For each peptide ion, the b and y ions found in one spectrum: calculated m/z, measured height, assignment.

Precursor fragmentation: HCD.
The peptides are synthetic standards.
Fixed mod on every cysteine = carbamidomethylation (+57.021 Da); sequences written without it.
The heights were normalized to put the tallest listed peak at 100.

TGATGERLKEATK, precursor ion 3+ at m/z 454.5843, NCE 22
147.113[3] (y1)
159.076[34] (b2)
230.114[14] (b3)
248.160[1] (y2)
319.198[2] (y3)
331.161[3] (b4)
337.167[1] (b7 2+)
423.264[2] (y7 2+)
448.240[2] (y4)
457.756[1] (b9 2+)
487.785[2] (y8 2+)
516.296[24] (y9 2+)
517.225[1] (b6)
522.278[2] (b10 2+)
566.820[64] (y10 2+)
602.338[100] (y11 2+)
608.320[4] (b12 2+)
630.849[94] (y12 2+)

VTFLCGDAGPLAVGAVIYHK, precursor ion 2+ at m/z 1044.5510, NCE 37
147.113[26] (y1)
201.123[44] (b2)
284.172[100] (y2)
348.192[34] (b3)
447.235[87] (y3)
461.276[20] (b4)
560.319[62] (y4)
659.388[31] (y5)
730.425[12] (y6)
787.446[75] (y7)
886.515[37] (y8)
957.552[23] (y9)
1167.688[40] (y11)
1224.710[38] (y12)
1295.747[25] (y13)
1410.774[8] (y14)
1467.795[21] (y15)
1627.826[19] (y16)

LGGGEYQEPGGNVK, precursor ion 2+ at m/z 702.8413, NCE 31
147.113[12] (y1)
171.113[12] (b2)
228.134[4] (b3)
285.156[5] (b4)
414.198[10] (b5)
417.246[3] (y4)
474.267[7] (y5)
496.246[4] (y9 2+)
571.320[100] (y6)
700.362[29] (y7)
705.320[6] (b7)
828.421[21] (y8)
834.363[8] (b8)
991.484[30] (y9)
1120.527[5] (y10)
1234.570[6] (y12)
1291.591[12] (y13)

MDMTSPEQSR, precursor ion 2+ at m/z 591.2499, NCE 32
175.119[12] (y1)
247.075[100] (b2)
262.151[8] (y2)
308.656[4] (y5 2+)
378.115[11] (b3)
390.210[10] (y3)
519.252[3] (y4)
616.305[94] (y5)
703.337[66] (y6)
804.385[55] (y7)
935.425[19] (y8)
1050.452[9] (y9)

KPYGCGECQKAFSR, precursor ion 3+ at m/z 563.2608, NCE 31
175.119[3] (y1)
226.155[12] (b2)
262.151[3] (y2)
304.679[2] (y5 2+)
389.218[3] (b3)
396.671[1] (b7 2+)
409.219[10] (y3)
448.724[8] (y7 2+)
476.686[1] (b8 2+)
480.257[28] (y4)
513.245[1] (y8 2+)
541.756[5] (y9 2+)
604.763[2] (b10 2+)
608.352[12] (y5)
621.771[6] (y10 2+)
640.282[3] (b11 2+)
650.282[35] (y11 2+)
663.292[7] (b6)
713.816[1] (b12 2+)
731.814[45] (y12 2+)
736.410[4] (y6)
757.332[1] (b13 2+)
780.340[100] (y13 2+)
792.334[8] (b7)
896.441[4] (y7)
952.365[4] (b8)
1025.483[1] (y8)
1080.424[5] (b9)
1082.505[4] (y9)
1242.535[1] (y10)
1299.557[5] (y11)
1462.620[1] (y12)

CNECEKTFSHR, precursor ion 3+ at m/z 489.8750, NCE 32
175.119[36] (y1)
200.109[4] (y3 2+)
273.643[9] (y4 2+)
275.081[20] (b2)
312.178[19] (y2)
324.167[12] (y5 2+)
388.214[11] (y6 2+)
399.210[81] (y3)
404.123[19] (b3)
452.735[6] (y7 2+)
532.751[51] (y8 2+)
546.278[78] (y4)
597.272[57] (y9 2+)
647.326[100] (y5)
654.294[53] (y10 2+)
693.197[5] (b5)
775.421[15] (y6)
904.464[9] (y7)
1064.494[6] (y8)

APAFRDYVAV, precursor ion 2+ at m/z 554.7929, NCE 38
118.086[63] (y1)
169.097[28] (b2)
189.123[58] (y2)
240.134[8] (b3)
329.669[8] (b6 2+)
460.735[3] (b8 2+)
543.304[8] (b5)
658.331[56] (b6)
821.394[100] (b7)
869.452[20] (y7)
920.462[62] (b8)
940.489[58] (y8)
991.500[18] (b9)
1037.542[16] (y9)

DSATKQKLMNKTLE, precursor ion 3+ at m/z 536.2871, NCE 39
148.060[100] (y1)
203.066[32] (b2)
261.145[22] (y2)
274.103[3] (b3)
362.192[2] (y3)
368.189[2] (y6 2+)
375.151[7] (b4)
436.745[6] (b8 2+)
490.287[12] (y4)
502.266[2] (b9 2+)
503.246[3] (b5)
604.330[14] (y5)
616.855[10] (y10 2+)
631.305[8] (b6)
667.379[6] (y11 2+)
673.858[3] (b12 2+)
735.371[15] (y6)
759.400[4] (b7)
848.455[6] (y7)
872.484[3] (b8)
976.550[5] (y8)

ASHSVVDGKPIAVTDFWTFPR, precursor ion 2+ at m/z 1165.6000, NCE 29
175.119[3] (y1)
272.172[10] (y2)
296.135[12] (b3)
383.167[20] (b4)
419.240[4] (y3)
482.236[27] (b5)
520.288[5] (y4)
581.304[32] (b6)
696.331[42] (b7)
706.367[4] (y5)
753.353[10] (b8)
817.938[2] (y14 2+)
853.436[30] (y6)
881.448[65] (b9)
924.986[3] (y16 2+)
968.462[4] (y7)
974.520[4] (y17 2+)
978.500[2] (b10)
1018.036[12] (y18 2+)
1069.510[11] (y8)
1086.565[18] (y19 2+)
1091.584[7] (b11)
1130.081[3] (y20 2+)
1162.621[4] (b12)
1168.579[7] (y9)
1239.616[10] (y10)
1261.690[7] (b13)
1449.753[100] (y12)
1477.765[9] (b15)
1577.848[4] (y13)
1634.869[23] (y14)
1749.896[13] (y15)
1848.964[8] (y16)
1948.033[3] (y17)

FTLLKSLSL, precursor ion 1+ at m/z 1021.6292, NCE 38
249.123[100] (b2)
362.207[60] (b3)
547.345[29] (y5)
690.419[39] (b6)

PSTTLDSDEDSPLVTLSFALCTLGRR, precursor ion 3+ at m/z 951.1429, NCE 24
175.119[23] (y1)
185.092[14] (b2)
286.140[18] (b3)
387.187[25] (b4)
500.271[40] (b5)
615.298[48] (b6)
697.882[17] (y12 2+)
702.330[10] (b7)
896.001[35] (y16 2+)
953.514[29] (y17 2+)
1018.036[30] (y18 2+)
1075.549[46] (y19 2+)
1119.065[78] (y20 2+)
1176.579[100] (y21 2+)
1233.121[39] (y22 2+)
1283.645[28] (y23 2+)

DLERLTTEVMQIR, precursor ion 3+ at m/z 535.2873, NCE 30
175.119[13] (y1)
229.118[13] (b2)
274.155[5] (y4 2+)
288.203[7] (y2)
416.262[45] (y3)
514.262[7] (b4)
547.302[100] (y4)
627.346[6] (b5)
646.370[52] (y5)
688.372[47] (y11 2+)
728.394[15] (b6)
775.413[11] (y6)
829.441[17] (b7)
876.461[4] (y7)
958.484[55] (b8)
1057.552[18] (b9)

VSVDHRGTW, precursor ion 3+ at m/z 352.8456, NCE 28
187.108[20] (b2)
205.097[43] (y1)
306.145[1] (y2)
328.667[18] (y5 2+)
386.180[40] (y6 2+)
426.720[15] (b8 2+)
435.714[29] (y7 2+)
479.230[100] (y8 2+)
519.267[10] (y4)
656.326[44] (y5)
771.353[75] (y6)
870.422[2] (y7)

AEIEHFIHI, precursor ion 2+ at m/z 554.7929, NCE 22
132.102[4] (y1)
201.087[33] (b2)
269.161[24] (y2)
314.171[10] (b3)
333.690[4] (y5 2+)
398.211[4] (y6 2+)
443.214[5] (b4)
454.753[62] (y7 2+)
489.246[100] (b8 2+)
519.274[9] (y8 2+)
529.313[9] (y4)
580.273[10] (b5)
666.372[21] (y5)
727.341[8] (b6)
795.415[28] (y6)
840.425[28] (b7)
908.499[19] (y7)